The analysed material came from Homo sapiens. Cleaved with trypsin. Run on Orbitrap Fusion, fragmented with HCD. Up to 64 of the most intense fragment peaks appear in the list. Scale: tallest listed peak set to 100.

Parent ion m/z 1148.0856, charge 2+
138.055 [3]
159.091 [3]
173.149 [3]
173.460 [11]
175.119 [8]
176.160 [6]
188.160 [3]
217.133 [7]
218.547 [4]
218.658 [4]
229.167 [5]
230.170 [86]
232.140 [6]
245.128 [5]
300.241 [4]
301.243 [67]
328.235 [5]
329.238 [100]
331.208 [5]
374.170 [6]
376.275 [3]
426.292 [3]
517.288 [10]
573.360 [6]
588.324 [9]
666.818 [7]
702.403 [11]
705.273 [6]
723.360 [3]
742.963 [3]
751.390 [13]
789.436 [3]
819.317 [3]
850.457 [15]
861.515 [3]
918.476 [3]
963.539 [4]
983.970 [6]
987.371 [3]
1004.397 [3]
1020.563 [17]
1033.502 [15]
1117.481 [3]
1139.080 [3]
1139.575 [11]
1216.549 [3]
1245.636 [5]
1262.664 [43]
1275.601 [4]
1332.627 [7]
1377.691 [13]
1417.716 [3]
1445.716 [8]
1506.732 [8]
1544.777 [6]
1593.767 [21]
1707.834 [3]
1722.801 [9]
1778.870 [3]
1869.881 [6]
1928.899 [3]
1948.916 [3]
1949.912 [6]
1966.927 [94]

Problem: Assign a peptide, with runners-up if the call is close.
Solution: [+229.1629]-VPFESEDNQGIVYAWVGR (prob. 0.99)

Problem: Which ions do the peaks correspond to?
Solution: b_1 (329.238), y_17 (1966.927), cleaved tag (230.170), a_1 (301.243), y_11 (1262.664), y_14 (1593.767), y_9 (1020.563), y_7 (850.457), b_7 (1033.502), y_6 (751.390), y_12 (1377.691), b_4 (702.403), p-NH3++ (1139.575), y_4 (517.288), y_15 (1722.801), y_5 (588.324), b_11 (1445.716), y_13 (1506.732), y_1 (175.119), int(PF-CO) (217.133), b_10 (1332.627), y_17-NH3 (1949.912), y_2 (232.140), y_17++ (983.970), b_12 (1544.777), y_16 (1869.881), int(PFE) (374.170), int(PFESED) (705.273), b_3 (573.360), int(PF) (245.128), y_3 (331.208), y_11-NH3 (1245.636), y_8 (963.539), b_9 (1275.601), p-H2O++ (1139.080), b_5 (789.436), b_6 (918.476), y_17-H2O (1948.916), b_2 (426.292), a_11 (1417.716), immonium W (159.091), b_14 (1778.870), b_13 (1707.834)

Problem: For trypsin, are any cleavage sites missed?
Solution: No.

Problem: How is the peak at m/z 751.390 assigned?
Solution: Ion: y_6. m/z: 751.390. Corresponds to the last 6 residues (YAWVGR), charge 1+.